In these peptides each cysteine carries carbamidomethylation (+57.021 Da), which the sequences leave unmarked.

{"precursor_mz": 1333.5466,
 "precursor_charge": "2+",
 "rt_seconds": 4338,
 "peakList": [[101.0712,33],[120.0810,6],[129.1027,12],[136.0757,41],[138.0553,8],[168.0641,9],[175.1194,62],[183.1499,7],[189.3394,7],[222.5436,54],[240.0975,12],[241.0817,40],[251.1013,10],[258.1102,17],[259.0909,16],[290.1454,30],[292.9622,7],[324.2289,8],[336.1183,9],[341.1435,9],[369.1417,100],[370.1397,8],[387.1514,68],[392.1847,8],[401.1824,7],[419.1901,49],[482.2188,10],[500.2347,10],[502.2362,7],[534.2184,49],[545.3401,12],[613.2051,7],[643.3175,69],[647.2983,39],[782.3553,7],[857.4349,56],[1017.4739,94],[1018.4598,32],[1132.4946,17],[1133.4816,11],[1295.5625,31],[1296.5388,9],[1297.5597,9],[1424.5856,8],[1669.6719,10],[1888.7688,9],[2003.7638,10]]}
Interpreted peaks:
m/z 175.1194: y1 +R
m/z 290.1454: y2 +D
m/z 419.1901: y3 +E
m/z 534.2184: y4 +D
m/z 647.2983: y5 +L
m/z 857.4349: y7 +PI
m/z 1017.4739: y8 +C
m/z 1132.4946: y9 +D
m/z 1295.5625: y10 +Y
m/z 1424.5856: y11 +E
m/z 1888.7688: y15
m/z 2003.7638: y16 +D
m/z 259.0909: b2 +EE
m/z 387.1514: b3 +Q
m/z 500.2347: b4 +L
m/z 401.1824: y3-H2O
m/z 241.0817: b2-H2O
m/z 369.1417: b3-H2O
m/z 482.2188: b4-H2O
m/z 240.0975: internal-EQ-H2O
m/z 258.1102: internal-EQ
m/z 324.2289: internal-PIL
m/z 336.1183: internal-YDG
m/z 392.1847: internal-LYD
m/z 101.0712: imm Q
m/z 136.0757: imm Y
Best hit: EEQLYDGYDEEYDCPILDEDR (prob. 99%)
Share of listed intensity explained: 73%
Order not fixed by the main ion series: G7-E10, P15-I16

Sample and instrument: The sample comes from Homo sapiens. Sample details: material: kidney tissue; method: LC-MS/MS, Q Exactive HF. The peptides result from digestion with trypsin. The technique used to fragment the peptides was HCD.